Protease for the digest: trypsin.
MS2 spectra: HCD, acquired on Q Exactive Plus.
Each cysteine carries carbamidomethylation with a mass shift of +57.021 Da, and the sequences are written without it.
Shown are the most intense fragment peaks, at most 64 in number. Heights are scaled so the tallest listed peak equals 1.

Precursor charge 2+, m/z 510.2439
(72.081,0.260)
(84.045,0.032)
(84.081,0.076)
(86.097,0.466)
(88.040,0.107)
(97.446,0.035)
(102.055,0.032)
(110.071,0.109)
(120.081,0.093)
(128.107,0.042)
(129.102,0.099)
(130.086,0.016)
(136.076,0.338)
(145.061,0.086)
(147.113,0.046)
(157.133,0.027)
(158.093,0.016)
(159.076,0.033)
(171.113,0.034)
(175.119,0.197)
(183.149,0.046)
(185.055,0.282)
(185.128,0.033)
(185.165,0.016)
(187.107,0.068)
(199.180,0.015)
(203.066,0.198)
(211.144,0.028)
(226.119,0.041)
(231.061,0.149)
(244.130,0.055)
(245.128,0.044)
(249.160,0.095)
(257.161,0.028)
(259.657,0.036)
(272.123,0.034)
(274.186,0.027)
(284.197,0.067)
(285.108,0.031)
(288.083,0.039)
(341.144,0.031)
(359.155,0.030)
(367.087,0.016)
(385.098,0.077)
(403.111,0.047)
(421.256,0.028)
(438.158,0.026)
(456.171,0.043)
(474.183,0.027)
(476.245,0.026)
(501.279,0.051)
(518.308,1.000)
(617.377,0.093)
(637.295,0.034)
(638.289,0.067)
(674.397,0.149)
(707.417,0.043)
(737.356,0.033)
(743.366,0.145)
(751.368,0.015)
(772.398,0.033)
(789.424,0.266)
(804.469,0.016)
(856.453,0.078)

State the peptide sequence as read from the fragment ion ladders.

The precursor, m/z 510.2439 with charge state 2+, has neutral mass 1018.473 Da.

Reading from the C-terminal end, the y series starts at water plus a proton (19.018):
y1 175.119: +156.101 = R
y2 274.186: +99.067 = V
y3 421.256: +147.070 = F
y4 518.308: +97.052 = P
y5 617.377: +99.069 = V
y6 674.397: +57.020 = G
y7 789.424: +115.027 = a mass that would fit D
The gap from the last y ion to the whole peptide (MH+) is 230.06, which corresponds to a mass that would fit D + D

Here is the b series, read from the N-terminus and starting from a proton (1.007):
b2 231.061: +230.054 = a mass that would fit D + D
b4 403.111: +172.050 = possibly D + G (order not shown)

That gives (230.054 Da)(115.027 Da)GVPFVR; these steps do not settle the rest.

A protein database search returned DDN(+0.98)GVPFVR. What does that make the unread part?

DD weighs 230.054, for the gap of 230.054.
N(+0.98) weighs 115.027, for the gap of 115.027.
Its calculated mass is 1018.472 Da, and the precursor gives 1018.473.

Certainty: very strong
Ion assignments: y1 (175.119) | y2 (274.186) | y3 (421.256) | y4 (518.308) | y4²⁺ (259.657) | y5 (617.377) | y6 (674.397) | y7 (789.424) | b2 (231.061) | b4 (403.111) | y1-NH3 (158.093) | y2-NH3 (257.161) | y4-NH3 (501.279) | y7-NH3 (772.398) | b4-H2O (385.098) | a1 (88.040) | a2 (203.066) | int(PF) (245.128) | int(N(+0.98)GV) (272.123) | int(DN(+0.98)G) (288.083) | imm(V) (72.081) | imm(F) (120.081)